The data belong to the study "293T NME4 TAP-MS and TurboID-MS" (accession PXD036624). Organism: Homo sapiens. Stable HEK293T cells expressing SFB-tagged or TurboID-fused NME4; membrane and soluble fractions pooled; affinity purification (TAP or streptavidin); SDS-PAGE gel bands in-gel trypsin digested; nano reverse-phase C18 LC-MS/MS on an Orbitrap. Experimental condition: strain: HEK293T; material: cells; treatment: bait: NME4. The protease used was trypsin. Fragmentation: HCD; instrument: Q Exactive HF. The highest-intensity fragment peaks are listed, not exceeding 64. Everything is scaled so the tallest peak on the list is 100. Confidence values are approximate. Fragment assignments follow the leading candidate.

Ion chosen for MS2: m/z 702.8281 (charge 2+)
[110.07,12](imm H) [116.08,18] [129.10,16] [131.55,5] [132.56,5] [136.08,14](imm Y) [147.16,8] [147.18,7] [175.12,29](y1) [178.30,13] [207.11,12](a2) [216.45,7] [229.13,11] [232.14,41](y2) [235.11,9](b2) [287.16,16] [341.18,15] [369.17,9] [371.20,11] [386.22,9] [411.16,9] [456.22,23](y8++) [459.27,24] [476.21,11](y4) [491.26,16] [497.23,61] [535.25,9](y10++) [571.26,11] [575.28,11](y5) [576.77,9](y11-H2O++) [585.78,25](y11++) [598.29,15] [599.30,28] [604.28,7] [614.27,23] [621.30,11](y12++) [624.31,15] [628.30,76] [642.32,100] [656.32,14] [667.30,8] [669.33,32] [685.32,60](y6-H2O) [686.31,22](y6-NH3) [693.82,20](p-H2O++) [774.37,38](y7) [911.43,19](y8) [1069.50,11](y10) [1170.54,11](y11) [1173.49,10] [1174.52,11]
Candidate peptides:
- YATGTHAQVEDGR	99%
Elemental formula: C58H89N19O22 | Calculated mass: 1403.6430 Da | Bond coverage: 9 of 12 | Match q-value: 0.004 | Source protein: Pyrroline-5-carboxylate reductase 1, mitochondrial (PYCR1, P32322) | Location: 135-147 | Organism: Homo sapiens | Measured neutral mass: 1403.642 Da | Order taken from the database: G4-T5, A7-Q8, E10-D11